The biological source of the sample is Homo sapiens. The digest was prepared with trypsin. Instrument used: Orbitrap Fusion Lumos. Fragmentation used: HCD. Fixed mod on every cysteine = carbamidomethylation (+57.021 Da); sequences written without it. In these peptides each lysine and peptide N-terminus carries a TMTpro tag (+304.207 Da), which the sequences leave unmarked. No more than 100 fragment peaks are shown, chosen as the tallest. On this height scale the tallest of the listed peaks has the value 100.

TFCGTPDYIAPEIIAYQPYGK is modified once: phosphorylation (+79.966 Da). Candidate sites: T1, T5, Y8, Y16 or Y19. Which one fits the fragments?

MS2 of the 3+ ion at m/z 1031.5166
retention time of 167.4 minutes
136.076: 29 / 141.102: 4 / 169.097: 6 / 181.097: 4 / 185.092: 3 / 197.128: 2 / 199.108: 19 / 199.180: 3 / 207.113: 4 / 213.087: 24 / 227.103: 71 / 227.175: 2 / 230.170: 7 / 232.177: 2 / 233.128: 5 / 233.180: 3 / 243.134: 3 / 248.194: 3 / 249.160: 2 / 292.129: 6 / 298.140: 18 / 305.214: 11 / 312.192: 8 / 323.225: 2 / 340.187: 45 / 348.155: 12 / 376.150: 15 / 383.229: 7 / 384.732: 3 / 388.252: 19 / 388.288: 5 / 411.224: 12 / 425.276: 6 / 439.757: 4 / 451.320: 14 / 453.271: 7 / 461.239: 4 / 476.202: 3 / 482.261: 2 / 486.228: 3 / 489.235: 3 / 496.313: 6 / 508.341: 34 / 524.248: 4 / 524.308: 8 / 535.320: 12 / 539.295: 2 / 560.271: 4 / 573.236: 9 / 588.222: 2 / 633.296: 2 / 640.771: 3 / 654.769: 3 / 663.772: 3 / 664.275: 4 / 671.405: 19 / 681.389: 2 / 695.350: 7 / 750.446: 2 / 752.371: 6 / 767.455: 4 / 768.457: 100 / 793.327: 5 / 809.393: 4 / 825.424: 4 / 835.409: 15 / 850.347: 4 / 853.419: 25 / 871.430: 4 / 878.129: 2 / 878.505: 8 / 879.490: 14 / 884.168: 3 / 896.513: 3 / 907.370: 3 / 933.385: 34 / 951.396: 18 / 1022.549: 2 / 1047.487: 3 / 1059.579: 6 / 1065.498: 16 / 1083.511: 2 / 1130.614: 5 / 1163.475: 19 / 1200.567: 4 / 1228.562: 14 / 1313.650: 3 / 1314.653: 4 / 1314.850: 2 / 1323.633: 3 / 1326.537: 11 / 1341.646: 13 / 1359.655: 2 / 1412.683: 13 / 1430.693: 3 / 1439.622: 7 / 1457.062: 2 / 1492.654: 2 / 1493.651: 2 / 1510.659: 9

Site assignment: T1 (T[+79.9663]FCGTPDYIAPEIIAYQPYGK). T1 accounts for b1 at 486.228, b3 at 793.327 and b4 at 850.347, which T5 cannot do. There is a fit between b3 at 793.327, b5 at 951.396 and b7 at 1163.475 and T1, and none between b3 at 793.327, b5 at 951.396 and b7 at 1163.475 and Y8. Fits T1, not Y16: b5 at 951.396, b7 at 1163.475 and b8 at 1326.537.

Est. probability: 99%
Interpreted peaks: 136.08 is imm Y; 141.10 is AP-CO internal; 169.10 is AP internal; 181.10 is TP-H2O internal; 185.09 is PD-CO internal; 199.11 is TP internal; 199.18 is II-CO internal; 213.09 is PD internal; 227.10 is PE internal; 227.18 is II internal; 243.13 is EI internal; 292.13 is YQ internal; 298.14 is APE internal; 305.21 is whole tag; 340.19 is PEI internal; 376.15 is PDY internal; 384.73 is y4++; 411.22 is IAPE internal; 451.32 is y1; 453.27 is PEII internal; 486.23 is b1; 489.24 is PDYI internal; 508.34 is y2; 524.31 is PEIIA internal; 535.32 is b2-H3PO4; 560.27 is PDYIA internal; 633.30 is b2; 671.41 is y3; 695.35 is b3-H3PO4; 750.45 is y4-H2O; 752.37 is b4-H3PO4; 768.46 is y4; 793.33 is b3; 850.35 is b4; 853.42 is b5-H3PO4; 879.49 is y5-NH3; 896.51 is y5; 933.39 is b5-H2O; 951.40 is b5; 1059.58 is y6; 1065.50 is b7-H3PO4; 1130.61 is y7; 1163.48 is b7; 1228.56 is b8-H3PO4; 1326.54 is b8; 1341.65 is b9-H3PO4; 1412.68 is b10-H3PO4; 1439.62 is b9; 1492.65 is b10-H2O; 1493.65 is b10-H2O 13C; 1510.66 is b10